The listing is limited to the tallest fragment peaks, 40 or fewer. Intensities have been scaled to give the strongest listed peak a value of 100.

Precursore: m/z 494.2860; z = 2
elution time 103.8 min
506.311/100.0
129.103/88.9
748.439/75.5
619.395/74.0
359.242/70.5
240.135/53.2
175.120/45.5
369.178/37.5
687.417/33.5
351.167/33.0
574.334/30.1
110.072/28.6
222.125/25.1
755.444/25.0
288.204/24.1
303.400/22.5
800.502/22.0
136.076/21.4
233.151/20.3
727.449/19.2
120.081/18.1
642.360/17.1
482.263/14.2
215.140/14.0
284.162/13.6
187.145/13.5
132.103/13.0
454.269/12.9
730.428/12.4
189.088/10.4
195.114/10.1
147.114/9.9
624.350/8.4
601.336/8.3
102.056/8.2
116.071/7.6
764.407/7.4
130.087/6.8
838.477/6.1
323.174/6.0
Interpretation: [Gln->pyro-Glu]-QKELFALR (confidence 99%)
PTMs: cyclisation to pyroglutamate on the N-terminus | Calculated mass: 986.5549 Da | Error: +2.6 ppm | Explained intensity: 57% | Backbone bonds with an ion: 6 of 7 | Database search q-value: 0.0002
Assignments:
m/z 506.311: y4
m/z 748.439: y6
m/z 619.395: y5
m/z 359.242: y3
m/z 240.135: b2
m/z 175.120: y1
m/z 369.178: b3
m/z 351.167: b3-H2O
m/z 222.125: b2-H2O
m/z 288.204: y2
m/z 120.081: imm(F)
m/z 482.263: b4
m/z 454.269: a4
m/z 730.428: y6-H2O
m/z 102.056: imm(E)

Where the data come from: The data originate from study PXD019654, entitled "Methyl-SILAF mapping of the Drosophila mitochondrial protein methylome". Material from Drosophila melanogaster was analysed. The proteins had been digested by trypsin. Fragmentation was done with HCD.